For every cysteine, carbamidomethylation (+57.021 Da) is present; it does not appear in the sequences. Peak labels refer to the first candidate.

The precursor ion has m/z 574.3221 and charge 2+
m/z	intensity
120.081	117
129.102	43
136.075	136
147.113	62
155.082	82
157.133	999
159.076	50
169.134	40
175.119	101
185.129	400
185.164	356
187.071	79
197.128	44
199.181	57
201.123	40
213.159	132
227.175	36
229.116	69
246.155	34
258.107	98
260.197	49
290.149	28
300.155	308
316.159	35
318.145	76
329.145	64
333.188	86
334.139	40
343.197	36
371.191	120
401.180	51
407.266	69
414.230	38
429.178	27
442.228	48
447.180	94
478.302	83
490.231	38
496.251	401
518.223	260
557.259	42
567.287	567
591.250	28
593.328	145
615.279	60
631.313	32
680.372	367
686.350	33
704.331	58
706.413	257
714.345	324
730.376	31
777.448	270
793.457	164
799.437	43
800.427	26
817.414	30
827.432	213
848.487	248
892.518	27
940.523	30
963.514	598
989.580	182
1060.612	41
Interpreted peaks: y1 +K = 147.113, y2 +L = 260.197, y3 +F = 407.266, y4 +A = 478.302, y5 +D = 593.328, y6 +I = 706.413, y7 +A = 777.448, y8 +A = 848.487, y9 +D = 963.514, b2 +AL = 185.129, b3 +D = 300.155, b4 +A = 371.191, b5 +A = 442.228, y1-H2O = 129.102, a2 = 157.133, a4 = 343.197, int. DA-CO = 159.076, int. DA = 187.071, int. LD-CO = 201.123, int. LD = 229.116, int. DAA = 258.107, int. DAF = 334.139, Imm-F = 120.081
Top hit: ALDAAIDAFLK, 99%
Observed mass: 1146.630 Da

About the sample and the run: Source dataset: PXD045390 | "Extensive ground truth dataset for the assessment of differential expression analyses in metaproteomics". Protease used: trypsin. Acquisition: HCD on Orbitrap Exploris 480.